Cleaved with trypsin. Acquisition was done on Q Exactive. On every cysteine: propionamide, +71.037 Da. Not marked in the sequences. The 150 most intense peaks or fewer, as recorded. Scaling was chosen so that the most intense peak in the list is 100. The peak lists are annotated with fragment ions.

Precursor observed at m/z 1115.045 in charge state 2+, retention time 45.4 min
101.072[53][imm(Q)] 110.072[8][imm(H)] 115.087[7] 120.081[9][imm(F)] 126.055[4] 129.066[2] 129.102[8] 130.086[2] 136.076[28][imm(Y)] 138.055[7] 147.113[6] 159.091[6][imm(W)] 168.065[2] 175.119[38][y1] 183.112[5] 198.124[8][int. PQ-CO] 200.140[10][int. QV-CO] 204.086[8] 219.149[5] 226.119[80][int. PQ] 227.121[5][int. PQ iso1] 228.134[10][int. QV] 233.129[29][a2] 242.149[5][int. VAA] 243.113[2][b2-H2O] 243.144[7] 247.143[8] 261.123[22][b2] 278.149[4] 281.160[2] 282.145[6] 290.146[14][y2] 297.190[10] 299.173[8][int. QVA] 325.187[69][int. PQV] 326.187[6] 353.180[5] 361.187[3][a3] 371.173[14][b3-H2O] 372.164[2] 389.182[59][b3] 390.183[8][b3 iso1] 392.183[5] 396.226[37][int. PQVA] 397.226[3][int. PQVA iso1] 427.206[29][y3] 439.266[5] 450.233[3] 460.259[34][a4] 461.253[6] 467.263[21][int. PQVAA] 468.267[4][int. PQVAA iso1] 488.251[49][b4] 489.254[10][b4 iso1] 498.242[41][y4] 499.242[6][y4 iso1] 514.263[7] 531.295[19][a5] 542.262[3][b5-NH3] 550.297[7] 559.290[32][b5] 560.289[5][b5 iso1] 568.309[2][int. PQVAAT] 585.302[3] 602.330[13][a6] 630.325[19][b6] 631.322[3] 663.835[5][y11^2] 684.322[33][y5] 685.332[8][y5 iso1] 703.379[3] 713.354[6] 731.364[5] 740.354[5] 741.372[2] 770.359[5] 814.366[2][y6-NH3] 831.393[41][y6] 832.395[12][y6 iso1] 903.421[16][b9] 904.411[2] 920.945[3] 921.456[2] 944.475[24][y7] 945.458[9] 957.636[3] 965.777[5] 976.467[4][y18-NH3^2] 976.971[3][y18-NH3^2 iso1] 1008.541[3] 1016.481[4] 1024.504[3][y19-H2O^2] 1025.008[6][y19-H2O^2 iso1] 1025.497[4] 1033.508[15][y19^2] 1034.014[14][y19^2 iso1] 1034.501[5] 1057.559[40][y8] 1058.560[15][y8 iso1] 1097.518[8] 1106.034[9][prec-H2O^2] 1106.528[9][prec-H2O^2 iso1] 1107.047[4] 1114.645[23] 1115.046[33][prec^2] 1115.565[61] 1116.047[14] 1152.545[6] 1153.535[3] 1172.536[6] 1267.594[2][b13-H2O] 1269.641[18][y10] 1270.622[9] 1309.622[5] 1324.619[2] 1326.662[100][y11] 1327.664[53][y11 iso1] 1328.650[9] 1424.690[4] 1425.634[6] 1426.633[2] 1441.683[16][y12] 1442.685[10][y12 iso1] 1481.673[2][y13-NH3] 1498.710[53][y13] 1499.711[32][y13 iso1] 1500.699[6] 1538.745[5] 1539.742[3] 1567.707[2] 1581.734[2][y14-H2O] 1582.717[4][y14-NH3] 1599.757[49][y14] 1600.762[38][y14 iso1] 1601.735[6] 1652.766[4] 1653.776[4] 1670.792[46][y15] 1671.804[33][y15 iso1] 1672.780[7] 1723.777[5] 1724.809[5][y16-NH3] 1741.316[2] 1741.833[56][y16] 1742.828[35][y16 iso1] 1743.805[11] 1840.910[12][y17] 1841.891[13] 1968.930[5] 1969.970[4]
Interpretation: YPQVAATGDGPDIIFWAHDR - secure
Modified residues: none
Chemical formula: C102H145N27O30
Share of listed intensity explained: 79%
Bonds covered: 18 of 19
Residues whose order the peaks leave open: P11-D12